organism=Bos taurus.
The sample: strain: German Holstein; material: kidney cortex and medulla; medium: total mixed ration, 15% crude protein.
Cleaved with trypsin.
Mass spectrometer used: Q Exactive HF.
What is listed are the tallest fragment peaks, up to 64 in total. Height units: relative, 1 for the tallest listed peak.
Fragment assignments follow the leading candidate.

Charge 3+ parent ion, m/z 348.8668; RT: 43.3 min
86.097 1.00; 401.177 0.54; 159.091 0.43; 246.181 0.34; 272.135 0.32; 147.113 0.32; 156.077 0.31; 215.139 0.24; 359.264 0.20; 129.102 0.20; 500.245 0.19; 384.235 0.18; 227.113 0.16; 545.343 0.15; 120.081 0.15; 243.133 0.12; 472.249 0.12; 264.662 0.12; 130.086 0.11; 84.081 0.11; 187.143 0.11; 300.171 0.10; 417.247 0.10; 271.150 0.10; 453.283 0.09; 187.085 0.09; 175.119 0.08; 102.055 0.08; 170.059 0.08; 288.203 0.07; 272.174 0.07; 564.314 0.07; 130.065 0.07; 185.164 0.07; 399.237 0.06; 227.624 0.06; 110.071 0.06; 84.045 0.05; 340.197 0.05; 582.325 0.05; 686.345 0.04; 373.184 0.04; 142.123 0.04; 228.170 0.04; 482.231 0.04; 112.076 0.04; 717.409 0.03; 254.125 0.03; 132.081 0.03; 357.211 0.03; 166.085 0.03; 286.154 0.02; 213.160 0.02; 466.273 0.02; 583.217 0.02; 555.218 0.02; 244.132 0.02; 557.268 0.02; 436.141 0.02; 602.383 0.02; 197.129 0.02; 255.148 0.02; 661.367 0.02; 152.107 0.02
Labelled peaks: y1 +K (147.113) | y2 +V (246.181) | y3 +L (359.264) | y4 +W (545.343) | b2 +RN(deam) (272.135) | b3 +E (401.177) | b4 +V (500.245) | y1-H2O (129.102) | y1-NH3 (130.086) | y2-H2O (228.170) | y4-NH3^2+ (264.662) | b2-H2O (254.125) | b4-H2O (482.231) | a3 (373.184) | a4 (472.249) | internal LV-CO (185.164) | internal LV (213.160) | internal WL-CO (272.174) | internal VW (286.154) | internal WL (300.171) | internal VWL (399.237) | imm(E-H2O) (84.045) | imm(K-NH3) (84.081) | imm(L/I) (86.097) | imm(E) (102.055) | imm(W) (159.091)
Possible sequences: {"RN(deam)EVWLVK": "very likely"}
Modified residues: deamidation on N2; Elemental formula: C48H77N13O13; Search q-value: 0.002; Residues the ladder does not order: R1-N2